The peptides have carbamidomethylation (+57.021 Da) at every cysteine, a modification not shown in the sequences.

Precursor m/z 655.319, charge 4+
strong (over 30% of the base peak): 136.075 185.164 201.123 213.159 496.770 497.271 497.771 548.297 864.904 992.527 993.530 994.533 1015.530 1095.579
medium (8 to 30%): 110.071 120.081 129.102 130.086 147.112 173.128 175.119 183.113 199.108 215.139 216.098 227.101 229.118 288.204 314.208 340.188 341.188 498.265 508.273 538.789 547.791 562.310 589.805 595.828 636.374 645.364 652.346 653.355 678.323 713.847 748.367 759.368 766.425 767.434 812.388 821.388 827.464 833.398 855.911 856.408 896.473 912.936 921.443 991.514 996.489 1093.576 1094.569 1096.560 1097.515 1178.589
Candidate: DLYANTVLSGGTTM(ox)YPGIADRMQK [0.45]; or DLYANTVLSGGTTM(ox)YPGLADRMQK [0.45]
Observed mass: 2617.247 Da
Peak labels, assuming the first: 129.102 [y1-H2O], 130.086 [y1-NH3], 136.075 [Imm-Y], 147.112 [y1], 201.123 [a2], 216.098 [internal GGT], 229.118 [b2], 314.208 [internal TVL], 508.273 [y9²⁺], 562.310 [y4], 589.805 [y10²⁺], 713.847 [y12²⁺], 748.367 [y6], 759.368 [b7-H2O], 812.388 [y15-H2O²⁺], 821.388 [y15²⁺], 855.911 [y16-H2O²⁺], 856.408 [y16-H2O²⁺ iso1], 864.904 [y16²⁺], 912.936 [y17-NH3²⁺], 921.443 [y17²⁺], 1015.530 [y9], 1178.589 [y10]

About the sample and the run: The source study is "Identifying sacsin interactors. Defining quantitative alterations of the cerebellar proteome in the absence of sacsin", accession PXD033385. The study covers Homo sapiens and Mus musculus. The sample: strain: C57BL/6; material: cerebellum; genotype: Sacs knockout; extract: whole tissue lysate (8 M urea); method: Orbitrap Exploris 480. Digestion: trypsin. The data were collected using HCD fragmentation.